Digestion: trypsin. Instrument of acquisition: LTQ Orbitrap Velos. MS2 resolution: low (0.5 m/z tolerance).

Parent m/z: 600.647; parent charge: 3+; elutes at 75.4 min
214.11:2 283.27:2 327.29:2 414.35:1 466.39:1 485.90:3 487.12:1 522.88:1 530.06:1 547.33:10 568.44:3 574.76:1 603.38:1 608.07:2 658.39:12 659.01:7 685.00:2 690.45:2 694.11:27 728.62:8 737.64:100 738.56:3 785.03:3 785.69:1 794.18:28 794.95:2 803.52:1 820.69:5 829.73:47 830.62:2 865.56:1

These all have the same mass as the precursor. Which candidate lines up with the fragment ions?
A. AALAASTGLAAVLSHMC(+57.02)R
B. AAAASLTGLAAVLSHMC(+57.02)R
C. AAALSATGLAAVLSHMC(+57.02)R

The answer is C.

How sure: very strong, 99%
Fragment annotation:
214.11,b3
327.29,b4
568.44,b7-18
658.39,y12(2+)
694.11,y13(2+)
737.64,y14(2+)
785.03,y15-18(2+)
794.18,y15(2+)
820.69,y16-18(2+)
829.73,y16(2+)